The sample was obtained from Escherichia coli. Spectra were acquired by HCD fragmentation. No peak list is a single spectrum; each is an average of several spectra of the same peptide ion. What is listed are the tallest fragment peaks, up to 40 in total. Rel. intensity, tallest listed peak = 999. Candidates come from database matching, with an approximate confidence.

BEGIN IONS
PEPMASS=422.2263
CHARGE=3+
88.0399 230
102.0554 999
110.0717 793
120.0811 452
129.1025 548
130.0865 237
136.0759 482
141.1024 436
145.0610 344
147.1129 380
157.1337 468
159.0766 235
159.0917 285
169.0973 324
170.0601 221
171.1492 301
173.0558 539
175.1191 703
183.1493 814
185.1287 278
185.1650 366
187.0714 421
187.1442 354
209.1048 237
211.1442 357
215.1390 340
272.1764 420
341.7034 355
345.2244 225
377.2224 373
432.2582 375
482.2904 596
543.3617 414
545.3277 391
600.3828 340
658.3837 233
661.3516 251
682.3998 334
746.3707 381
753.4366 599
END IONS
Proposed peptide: DGEPIAHLTGVR
ID confidence: 0.99
Molecular formula: C54H89N17O18 | Calculated mass: 1263.6571 Da | Intensity explained: 38% | Bond coverage: 6 of 11 | Species: Escherichia coli | Order not fixed by the main ion series: D1-G2, P4-I5, H7-L8, T9-V11
Peak assignments:
88.0399  a1
102.0554  Imm-E
110.0717  Imm-H
145.0610  a2
173.0558  b2
175.1191  y1
341.7034  y6++
377.2224  y7++
432.2582  y4
482.2904  y9++
682.3998  y6
753.4366  y7